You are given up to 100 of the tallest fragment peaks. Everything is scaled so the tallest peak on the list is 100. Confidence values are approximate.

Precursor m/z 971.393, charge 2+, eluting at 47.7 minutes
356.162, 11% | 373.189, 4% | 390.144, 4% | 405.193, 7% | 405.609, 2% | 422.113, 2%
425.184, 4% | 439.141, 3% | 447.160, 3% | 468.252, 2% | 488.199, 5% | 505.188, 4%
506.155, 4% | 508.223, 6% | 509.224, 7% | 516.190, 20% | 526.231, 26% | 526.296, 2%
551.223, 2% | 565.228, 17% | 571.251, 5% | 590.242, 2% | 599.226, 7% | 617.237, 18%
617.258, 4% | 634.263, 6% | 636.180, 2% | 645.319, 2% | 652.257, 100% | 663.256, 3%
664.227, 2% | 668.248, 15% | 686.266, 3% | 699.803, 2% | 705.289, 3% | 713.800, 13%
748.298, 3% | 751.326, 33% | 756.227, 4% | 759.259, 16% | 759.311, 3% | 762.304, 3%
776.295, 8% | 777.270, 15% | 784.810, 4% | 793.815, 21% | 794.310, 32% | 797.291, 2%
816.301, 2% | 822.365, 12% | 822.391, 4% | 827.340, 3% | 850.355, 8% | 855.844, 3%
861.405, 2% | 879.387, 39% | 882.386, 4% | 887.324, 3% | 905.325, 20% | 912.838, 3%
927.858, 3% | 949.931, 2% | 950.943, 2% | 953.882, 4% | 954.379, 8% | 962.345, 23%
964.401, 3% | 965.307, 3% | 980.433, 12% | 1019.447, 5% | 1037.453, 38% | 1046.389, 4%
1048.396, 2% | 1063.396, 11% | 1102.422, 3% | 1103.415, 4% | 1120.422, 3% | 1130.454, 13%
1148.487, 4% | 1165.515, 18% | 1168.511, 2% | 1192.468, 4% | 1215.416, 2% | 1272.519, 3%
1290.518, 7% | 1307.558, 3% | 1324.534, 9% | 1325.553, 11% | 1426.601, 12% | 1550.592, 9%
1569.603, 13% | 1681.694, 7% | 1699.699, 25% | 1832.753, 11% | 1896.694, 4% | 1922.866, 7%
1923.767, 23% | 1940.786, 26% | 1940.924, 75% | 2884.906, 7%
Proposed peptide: (-17.03)-QMLC(+57.02)TC(+57.02)QGTGAVSC(+57.02)EEK (confident, 99%)
Molecular formula: C75H124N22O30S4 | Monoisotopic mass: 1940.7737 Da | Share of listed intensity explained: 61% | Bonds covered: 13 of 16 | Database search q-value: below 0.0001 | Measured neutral mass: 1940.771 Da | Order taken from the database: Q1-M2, E15-K17
Annotated peaks:
405.193	y3
565.228	y4
652.257	y5
751.326	y6
822.365	y7
879.387	y8
980.433	y9
1037.453	y10
1165.515	y11
1325.553	y12
1426.601	y13
713.800	y13^2+
793.815	y14^2+
1699.699	y15
850.355	y15^2+
356.162	b3
516.190	b4
617.237	b5
777.270	b6
905.325	b7
962.345	b8
1063.396	b9
1120.422	b10
1290.518	b12
1019.447	y10-H2O
1148.487	y11-NH3
705.289	y13-NH3^2+
1569.603	y14-NH3
784.810	y14-H2O^2+
1681.694	y15-H2O
599.226	b5-H2O
759.259	b6-H2O
887.324	b7-H2O
1102.422	b10-H2O
1272.519	b12-H2O
488.199	a4
390.144	internal TC(+57.02)Q
422.113	internal C(+57.02)TC(+57.02)
506.155	internal SC(+57.02)EE
794.310	y14^2+ isotope

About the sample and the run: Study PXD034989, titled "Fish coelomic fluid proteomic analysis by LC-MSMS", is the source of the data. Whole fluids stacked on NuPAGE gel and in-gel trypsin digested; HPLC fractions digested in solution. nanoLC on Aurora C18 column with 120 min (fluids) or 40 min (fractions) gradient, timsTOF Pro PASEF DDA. The proteins were cleaved with trypsin. Measured on timsTOF Pro.